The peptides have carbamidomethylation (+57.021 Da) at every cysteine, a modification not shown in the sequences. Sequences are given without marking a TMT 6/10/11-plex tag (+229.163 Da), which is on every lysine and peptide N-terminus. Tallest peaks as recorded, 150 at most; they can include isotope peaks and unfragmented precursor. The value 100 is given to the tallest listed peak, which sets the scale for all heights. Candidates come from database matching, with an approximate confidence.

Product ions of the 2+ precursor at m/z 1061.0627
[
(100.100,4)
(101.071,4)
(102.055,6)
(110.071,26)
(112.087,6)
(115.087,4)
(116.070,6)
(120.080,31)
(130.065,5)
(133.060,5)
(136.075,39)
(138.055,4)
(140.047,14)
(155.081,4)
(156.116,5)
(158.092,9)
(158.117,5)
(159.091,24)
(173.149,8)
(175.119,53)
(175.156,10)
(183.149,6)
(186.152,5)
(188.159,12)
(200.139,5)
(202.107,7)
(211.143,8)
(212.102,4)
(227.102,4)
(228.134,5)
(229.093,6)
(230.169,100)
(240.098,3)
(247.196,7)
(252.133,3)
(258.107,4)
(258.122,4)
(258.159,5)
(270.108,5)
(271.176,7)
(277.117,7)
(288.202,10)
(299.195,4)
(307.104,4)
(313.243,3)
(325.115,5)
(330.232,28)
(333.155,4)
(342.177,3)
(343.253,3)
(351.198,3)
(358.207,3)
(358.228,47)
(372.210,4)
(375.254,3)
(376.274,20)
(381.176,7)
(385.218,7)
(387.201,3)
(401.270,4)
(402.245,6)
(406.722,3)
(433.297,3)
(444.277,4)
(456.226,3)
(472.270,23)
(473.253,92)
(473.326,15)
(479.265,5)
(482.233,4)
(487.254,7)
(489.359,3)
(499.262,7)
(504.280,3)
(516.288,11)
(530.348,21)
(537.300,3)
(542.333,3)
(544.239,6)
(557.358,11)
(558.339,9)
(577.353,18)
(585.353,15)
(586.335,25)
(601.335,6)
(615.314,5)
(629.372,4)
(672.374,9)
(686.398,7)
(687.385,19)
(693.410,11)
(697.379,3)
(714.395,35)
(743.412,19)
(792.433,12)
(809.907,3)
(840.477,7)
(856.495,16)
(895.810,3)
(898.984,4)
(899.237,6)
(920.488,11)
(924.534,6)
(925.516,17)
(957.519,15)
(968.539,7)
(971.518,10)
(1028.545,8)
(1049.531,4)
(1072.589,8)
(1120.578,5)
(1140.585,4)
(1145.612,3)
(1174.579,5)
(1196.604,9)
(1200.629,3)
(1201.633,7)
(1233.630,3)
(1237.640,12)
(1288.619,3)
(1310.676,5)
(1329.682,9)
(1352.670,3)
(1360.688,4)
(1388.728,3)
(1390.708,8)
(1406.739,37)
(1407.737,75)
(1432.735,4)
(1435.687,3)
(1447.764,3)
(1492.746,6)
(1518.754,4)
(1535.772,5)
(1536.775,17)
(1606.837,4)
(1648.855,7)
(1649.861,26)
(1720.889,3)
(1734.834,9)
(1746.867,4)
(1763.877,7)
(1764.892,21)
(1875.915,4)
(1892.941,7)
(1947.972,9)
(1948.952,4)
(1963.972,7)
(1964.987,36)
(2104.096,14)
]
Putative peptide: unassigned

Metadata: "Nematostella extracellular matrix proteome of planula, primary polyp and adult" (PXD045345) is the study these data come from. Taxon: Nematostella vectensis. Digestion enzyme: trypsin. Tandem mass spectra were obtained on Q Exactive.